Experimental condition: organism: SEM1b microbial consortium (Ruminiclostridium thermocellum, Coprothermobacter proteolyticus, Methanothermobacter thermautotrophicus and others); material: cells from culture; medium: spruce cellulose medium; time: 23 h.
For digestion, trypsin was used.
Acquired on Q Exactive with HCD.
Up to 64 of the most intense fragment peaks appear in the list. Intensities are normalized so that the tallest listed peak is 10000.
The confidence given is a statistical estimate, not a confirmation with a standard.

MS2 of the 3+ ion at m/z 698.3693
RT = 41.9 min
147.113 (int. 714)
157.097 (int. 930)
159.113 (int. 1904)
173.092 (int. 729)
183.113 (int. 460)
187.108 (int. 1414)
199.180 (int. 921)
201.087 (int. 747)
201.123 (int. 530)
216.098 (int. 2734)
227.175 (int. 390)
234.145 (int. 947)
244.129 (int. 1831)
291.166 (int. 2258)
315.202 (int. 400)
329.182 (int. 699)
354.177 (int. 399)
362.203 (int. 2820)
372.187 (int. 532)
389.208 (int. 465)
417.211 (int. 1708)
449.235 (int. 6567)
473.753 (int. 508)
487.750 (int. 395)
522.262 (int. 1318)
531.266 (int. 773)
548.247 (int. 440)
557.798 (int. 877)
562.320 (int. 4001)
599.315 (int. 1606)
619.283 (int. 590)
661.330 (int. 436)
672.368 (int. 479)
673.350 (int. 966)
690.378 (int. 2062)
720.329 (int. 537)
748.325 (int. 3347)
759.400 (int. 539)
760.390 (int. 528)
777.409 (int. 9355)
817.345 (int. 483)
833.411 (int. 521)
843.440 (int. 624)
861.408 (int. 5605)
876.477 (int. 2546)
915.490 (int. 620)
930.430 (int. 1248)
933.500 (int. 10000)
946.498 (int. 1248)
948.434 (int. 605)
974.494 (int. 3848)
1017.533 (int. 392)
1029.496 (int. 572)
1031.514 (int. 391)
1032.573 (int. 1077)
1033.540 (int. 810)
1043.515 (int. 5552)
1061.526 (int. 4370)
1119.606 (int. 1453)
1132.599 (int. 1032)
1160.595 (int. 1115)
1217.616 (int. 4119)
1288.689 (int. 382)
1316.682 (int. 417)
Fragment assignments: 147.113: y1 +K | 234.145: y2 +S | 291.166: y3 +G | 362.203: y4 +A | 449.235: y5 +S | 562.320: y6 +I | 690.378: y7 +Q | 777.409: y8 +S | 389.208: y8^2+ | 876.477: y9 +V | 933.500: y10 +G | 1032.573: y11 +V | 1119.606: y12 +S | 201.087: b2 +AE | 619.283: b5 +FRD | 748.325: b6 +E | 861.408: b7 +L | 974.494: b8 +L | 487.750: b8^2+ | 1061.526: b9 +S | 531.266: b9^2+ | 1160.595: b10 +V | 1217.616: b11 +G | 1316.682: b12 +V | 672.368: y7-H2O | 673.350: y7-NH3 | 759.400: y8-H2O | 760.390: y8-NH3 | 915.490: y10-H2O | 1043.515: b9-H2O | 522.262: b9-H2O^2+ | 173.092: a2 | 720.329: a6 | 833.411: a7 | 946.498: a8 | 1132.599: a10 | 1288.689: a12 | 157.097: internal VG | 159.113: internal SV-CO | 183.113: internal LS-H2O | 187.108: internal SV | 199.180: internal LL-CO | 201.123: internal LS | 216.098: internal SQ | 227.175: internal LL | 244.129: internal SVG | 329.182: internal SQI | 372.187: internal GVSQ | 548.247: internal EFRD
Peptide: AEFRDELLSVGVSQISAGSK [0.99]
Theoretical neutral mass: 2092.0800 Da
Explained intensity: 90%
Backbone bonds with an ion: 16 of 19
Protein match: Biotin and thiamin synthesis associated (Cthe_0654, A3DD60)
Residues: 312-331
Species: Acetivibrio thermocellus
Residues whose order the peaks leave open: A1-E2, F3-D5